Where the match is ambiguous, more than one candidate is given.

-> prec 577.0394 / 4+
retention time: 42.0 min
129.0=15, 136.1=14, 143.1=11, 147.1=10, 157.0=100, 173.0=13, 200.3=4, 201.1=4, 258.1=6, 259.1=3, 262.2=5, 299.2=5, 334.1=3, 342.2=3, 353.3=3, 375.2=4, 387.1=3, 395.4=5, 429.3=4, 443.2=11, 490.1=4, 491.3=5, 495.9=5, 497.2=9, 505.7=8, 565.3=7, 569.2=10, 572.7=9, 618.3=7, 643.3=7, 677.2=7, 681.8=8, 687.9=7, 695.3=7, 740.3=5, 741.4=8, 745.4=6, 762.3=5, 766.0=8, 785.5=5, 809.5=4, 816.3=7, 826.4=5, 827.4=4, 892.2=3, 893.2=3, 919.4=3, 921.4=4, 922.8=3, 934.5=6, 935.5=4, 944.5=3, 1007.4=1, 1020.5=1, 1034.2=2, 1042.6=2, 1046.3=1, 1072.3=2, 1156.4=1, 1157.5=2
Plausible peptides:
  RANTPLYHGFKEVEENWSK | 99%
Modified residues: none
Precursor mass error: -0.1 ppm
Matched intensity: 22%
Cleavages seen: 6 of 18
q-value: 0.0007
Protein match: E3 ubiquitin-protein ligase UBR4 (Ubr4, A2AN08)
Residues: 902-920
Organism: Mus musculus
Peaks accounted for: {"129.0": "a1 or y1-H2O", "136.1": "imm(Y)", "147.1": "y1", "342.2": "b3", "443.2": "b4", "505.7": "b9²⁺ or b13³⁺", "572.7": "parent-H2O⁴⁺", "643.3": "b11²⁺", "745.4": "y12²⁺", "816.3": "b7", "1020.5": "y8", "1157.5": "b10"}

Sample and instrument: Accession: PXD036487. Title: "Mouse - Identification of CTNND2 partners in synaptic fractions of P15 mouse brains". This one is from Mus musculus. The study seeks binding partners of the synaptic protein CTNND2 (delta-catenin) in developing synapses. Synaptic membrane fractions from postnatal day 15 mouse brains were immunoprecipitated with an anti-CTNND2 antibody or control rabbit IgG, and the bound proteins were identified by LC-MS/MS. Conditions of this sample: strain: Swiss; material: brain synaptic membrane fraction; time: postnatal day 15. Peptides were generated by digestion with trypsin. The fragmentation method was HCD, and the measurements were made on Orbitrap Fusion. Fragment m/z values are accurate only to about 0.5.